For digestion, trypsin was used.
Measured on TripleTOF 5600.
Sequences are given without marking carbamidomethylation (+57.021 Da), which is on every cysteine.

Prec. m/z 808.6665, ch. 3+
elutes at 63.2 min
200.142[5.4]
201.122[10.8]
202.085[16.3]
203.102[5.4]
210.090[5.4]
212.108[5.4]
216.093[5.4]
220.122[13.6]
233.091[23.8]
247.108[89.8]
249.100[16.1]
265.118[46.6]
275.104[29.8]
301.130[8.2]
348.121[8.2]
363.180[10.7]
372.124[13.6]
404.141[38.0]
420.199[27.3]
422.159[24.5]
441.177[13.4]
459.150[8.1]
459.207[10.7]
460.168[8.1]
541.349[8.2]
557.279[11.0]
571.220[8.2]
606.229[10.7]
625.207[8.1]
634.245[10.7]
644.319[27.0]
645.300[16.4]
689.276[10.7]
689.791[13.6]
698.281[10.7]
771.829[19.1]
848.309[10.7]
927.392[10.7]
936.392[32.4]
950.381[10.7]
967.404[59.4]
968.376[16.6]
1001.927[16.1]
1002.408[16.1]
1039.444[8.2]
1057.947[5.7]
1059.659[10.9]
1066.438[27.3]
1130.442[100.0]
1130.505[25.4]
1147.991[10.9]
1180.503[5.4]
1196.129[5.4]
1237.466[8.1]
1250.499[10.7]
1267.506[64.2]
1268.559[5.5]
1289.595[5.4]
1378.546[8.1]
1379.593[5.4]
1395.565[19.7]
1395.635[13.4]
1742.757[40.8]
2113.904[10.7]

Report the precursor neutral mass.
(m/z − 1.00728) × 3 = 2422.978 Da.

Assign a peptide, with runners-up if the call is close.
EYEMESLFQHYCYSHGGMR
Reliability: 0.99
Alternative assignments: none close

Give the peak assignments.
201.122 int. SL; 265.118 a(2); 275.104 b(2)-H2O; 301.130 int. HY; 348.121 int. MES; 363.180 y(3); 404.141 b(3)-H2O; 420.199 y(4); 422.159 b(3); 689.276 y(11)-H2O++; 698.281 y(11)++; 771.829 y(12)++; 927.392 y(15)-H2O++; 936.392 y(15)++; 967.404 y(8); 1001.927 y(16)++; 1057.947 y(17)-NH3++; 1066.438 y(17)++; 1130.442 y(9); 1147.991 y(18)++; 1250.499 y(10)-NH3; 1267.506 y(10); 1378.546 y(11)-NH3; 1395.565 y(11); 1742.757 y(14); 2113.904 y(17)-H2O

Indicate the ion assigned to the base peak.
m/z 1130.442 represents y(9), namely the last 9 residues (YCYSHGGMR), charge 1+.

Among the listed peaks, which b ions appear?
b3.

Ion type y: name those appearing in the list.
y3, y4, y8, y9, y10, y11, y12, y14, y15, y16, y17 and y18.

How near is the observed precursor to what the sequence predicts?
theoretical_mz=808.6663; error=+0.3 ppm.